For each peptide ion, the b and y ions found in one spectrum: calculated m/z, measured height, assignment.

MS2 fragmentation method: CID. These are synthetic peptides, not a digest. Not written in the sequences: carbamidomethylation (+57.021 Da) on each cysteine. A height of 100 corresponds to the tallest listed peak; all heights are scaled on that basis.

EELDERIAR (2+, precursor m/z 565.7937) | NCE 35
175.119 6 y1
246.156 5 y2
258.174 15 y4^2+
259.092 2 b2
322.696 100 y5^2+
359.240 10 y3
372.177 1 b3
380.209 5 y6^2+
436.751 38 y7^2+
443.219 1 b7^2+
487.203 3 b4
501.272 23 y8^2+
515.341 6 y4
616.246 1 b5
644.384 7 y5
759.411 2 y6
772.347 2 b6
872.495 1 y7
885.431 2 b7
956.468 12 b8
1001.537 1 y8

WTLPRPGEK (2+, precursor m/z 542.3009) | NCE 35
276.155 1 y2
288.134 17 b2
333.177 1 y3
342.195 3 y6^2+
376.216 1 b6^2+
398.737 33 y7^2+
401.218 4 b3
404.727 3 b7^2+
430.230 16 y4
449.261 9 y8^2+
469.248 6 b8^2+
498.271 7 b4
586.331 3 y5
654.372 15 b5
683.383 100 y6
751.425 1 b6
796.468 48 y7
808.446 2 b7
897.515 14 y8
937.489 12 b8

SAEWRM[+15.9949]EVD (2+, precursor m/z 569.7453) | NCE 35
159.076 1 b2
233.113 3 y2
288.119 3 b3
315.653 1 b5^2+
333.150 1 y5^2+
362.156 1 y3
389.171 1 b6^2+
426.189 1 y6^2+
453.692 10 b7^2+
474.198 3 b4
490.711 15 y7^2+
503.227 100 b8^2+
509.191 2 y4
526.229 1 y8^2+
630.299 3 b5
665.292 7 y5
777.335 2 b6
851.372 10 y6
906.377 13 b7
980.414 4 y7
1005.446 2 b8
1051.451 1 y8

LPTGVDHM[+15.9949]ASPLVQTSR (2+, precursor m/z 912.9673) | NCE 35
262.151 1 y2
312.192 4 b3
363.199 8 y3
369.213 3 b4
468.282 8 b5
491.257 33 y4
513.240 4 b10^2+
583.309 56 b6
590.326 15 y5
621.817 18 y11^2+
667.842 2 b13^2+
679.330 7 y12^2+
720.367 32 b7
728.864 5 y13^2+
757.375 52 y14^2+
800.462 100 y7
807.899 85 y15^2+
856.425 30 y16^2+
867.403 31 b8
887.495 73 y8
938.440 24 b9
958.532 80 y9
1025.472 32 b10
1105.567 54 y10
1122.525 1 b11
1235.609 11 b12
1242.626 96 y11
1334.677 27 b13
1357.653 37 y12
1456.721 2 y13
1462.736 6 b14
1513.743 6 y14
1614.790 11 y15
1650.816 9 b16

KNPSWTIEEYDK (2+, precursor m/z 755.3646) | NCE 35
243.145 5 b2
262.140 3 y2
340.198 1 b3
357.682 1 b6^2+
398.690 1 y6^2+
414.224 1 b7^2+
425.203 8 y3
427.230 1 b4
449.214 1 y7^2+
542.253 1 y8^2+
543.267 1 b9^2+
554.246 11 y4
585.769 2 y9^2+
613.309 4 b5
634.296 15 y10^2+
682.312 13 b11^2+
683.288 16 y5
691.317 30 y11^2+
714.357 3 b6
796.372 9 y6
827.441 4 b7
897.420 25 y7
956.484 7 b8
1083.499 16 y8
1085.526 10 b9
1170.531 8 y9
1248.589 4 b10
1267.584 100 y10
1363.616 9 b11
1381.627 28 y11

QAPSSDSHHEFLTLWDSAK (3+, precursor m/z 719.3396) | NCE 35
218.150 1 y2
297.156 1 b3
305.182 4 y3
360.190 1 y6^2+
384.188 1 b4
420.209 3 y4
467.256 1 y8^2+
471.220 1 b5
474.202 1 b9^2+
586.247 3 b6
605.311 4 y10^2+
606.288 10 y5
612.257 3 b11^2+
668.799 3 b12^2+
673.841 11 y11^2+
719.323 1 b13^2+
719.372 1 y6
742.370 2 y12^2+
785.886 25 y13^2+
810.338 1 b8
820.420 12 y7
843.400 6 y14^2+
868.905 1 b15^2+
886.916 3 y15^2+
926.418 1 b16^2+
930.432 8 y16^2+
933.504 8 y8
947.397 2 b9
969.935 3 b17^2+
978.958 100 y17^2+
1014.477 2 y18^2+
1076.439 1 b10
1080.572 9 y9
1209.615 4 y10
1223.508 1 b11
1336.592 1 b12
1346.674 1 y11
1570.765 1 y13

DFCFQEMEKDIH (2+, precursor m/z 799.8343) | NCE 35
263.103 2 b2
269.161 10 y2
384.188 5 y3
423.133 10 b3
451.208 2 y7^2+
512.283 11 y4
515.237 4 y8^2+
570.202 8 b4
608.244 7 b9^2+
641.325 13 y5
668.787 27 y10^2+
698.260 21 b5
722.300 37 b11^2+
742.321 73 y11^2+
772.366 100 y6
827.303 16 b6
901.408 14 y7
958.343 9 b7
1029.467 10 y8
1087.386 8 b8
1176.535 9 y9
1215.481 5 b9
1330.508 35 b10
1336.566 3 y10
1443.592 45 b11

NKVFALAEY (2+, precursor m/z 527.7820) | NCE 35
182.081 28 y1
243.145 10 b2
245.145 1 b4^2+
280.663 1 b5^2+
311.124 15 y2
337.205 1 b6^2+
342.214 13 b3
372.724 8 b7^2+
382.161 50 y3
437.245 27 b8^2+
470.761 1 y8^2+
489.282 39 b4
495.245 20 y4
560.319 25 b5
566.282 30 y5
673.403 100 b6
713.350 14 y6
744.440 51 b7
812.419 21 y7
873.483 76 b8
940.514 1 y8

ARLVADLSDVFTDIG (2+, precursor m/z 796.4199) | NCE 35
228.146 1 b2
304.150 1 y3
341.230 1 b3
370.227 1 b7^2+
405.198 3 y4
440.298 3 b4
471.256 1 b9^2+
511.335 4 b5
552.266 15 y5
594.325 6 b11^2+
626.362 6 b6
644.848 8 b12^2+
651.335 6 y6
702.362 100 b13^2+
739.446 13 b7
758.904 52 b14^2+
766.362 13 y7
826.478 5 b8
853.394 3 y8
941.505 7 b9
966.478 2 y9
1040.573 34 b10
1081.505 2 y10
1152.542 2 y11
1187.642 14 b11
1251.610 1 y12
1288.690 7 b12
1364.694 1 y13
1403.717 10 b13